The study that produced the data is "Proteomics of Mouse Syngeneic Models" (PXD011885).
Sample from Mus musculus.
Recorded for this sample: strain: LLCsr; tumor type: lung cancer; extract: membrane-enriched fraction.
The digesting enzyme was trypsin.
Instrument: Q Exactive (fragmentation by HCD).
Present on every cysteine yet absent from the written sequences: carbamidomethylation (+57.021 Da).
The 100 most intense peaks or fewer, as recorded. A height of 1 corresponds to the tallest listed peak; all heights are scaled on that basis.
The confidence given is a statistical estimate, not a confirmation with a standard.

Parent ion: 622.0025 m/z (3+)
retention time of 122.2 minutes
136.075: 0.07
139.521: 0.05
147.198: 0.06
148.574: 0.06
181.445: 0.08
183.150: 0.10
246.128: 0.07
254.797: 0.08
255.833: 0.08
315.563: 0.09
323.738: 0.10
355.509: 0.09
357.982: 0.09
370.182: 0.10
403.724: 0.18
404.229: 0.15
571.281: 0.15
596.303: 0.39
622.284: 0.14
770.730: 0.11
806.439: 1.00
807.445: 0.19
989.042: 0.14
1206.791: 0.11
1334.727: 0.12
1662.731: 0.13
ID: SPLCLLSSSLPLSSQFK (0.60)
Measured neutral mass: 1862.986 Da
Peak identities:
| m/z | ion |
|---|---|
| 403.724 | y7(2+) |
| 404.229 | y3-H2O |
| 571.281 | b5 |
| 596.303 | y5 |
| 806.439 | y7 |
| 807.445 | y7 isotope |